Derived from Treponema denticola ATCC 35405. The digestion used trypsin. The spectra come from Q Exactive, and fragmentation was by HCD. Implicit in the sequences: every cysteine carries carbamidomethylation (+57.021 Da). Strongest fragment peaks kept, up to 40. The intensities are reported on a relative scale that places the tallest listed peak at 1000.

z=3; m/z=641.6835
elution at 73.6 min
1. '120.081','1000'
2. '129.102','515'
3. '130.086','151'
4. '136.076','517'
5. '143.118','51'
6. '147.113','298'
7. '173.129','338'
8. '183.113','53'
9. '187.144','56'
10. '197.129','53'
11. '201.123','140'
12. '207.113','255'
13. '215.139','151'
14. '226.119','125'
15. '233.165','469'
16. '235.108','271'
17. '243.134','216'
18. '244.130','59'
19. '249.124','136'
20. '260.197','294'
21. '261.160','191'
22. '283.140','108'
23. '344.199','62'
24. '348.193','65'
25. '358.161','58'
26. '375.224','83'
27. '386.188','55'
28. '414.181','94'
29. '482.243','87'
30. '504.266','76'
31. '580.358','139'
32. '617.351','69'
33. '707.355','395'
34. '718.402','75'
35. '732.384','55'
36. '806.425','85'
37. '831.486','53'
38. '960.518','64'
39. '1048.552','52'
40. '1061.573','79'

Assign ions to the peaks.
y1	147.113
y2	260.197
y3	375.224
y4	504.266
y5	617.351
y6	718.402
y7	831.486
y8	960.518
y9	1061.573
b2	261.160
y1-H2O	129.102
y1-NH3	130.086
b3-H2O	344.199
a2	233.165
int. TV-CO	173.129
int. TV-H2O	183.113
int. LT-CO	187.144
int. LT-H2O	197.129
int. TV	201.123
int. LT	215.139
int. EL	243.134
int. DK	244.130
int. FT	249.124
int. FTV	348.193
int. LED	358.161
immonium F	120.081

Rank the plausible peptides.
IFTVTGDKTELTLEDLK (confidence 99%)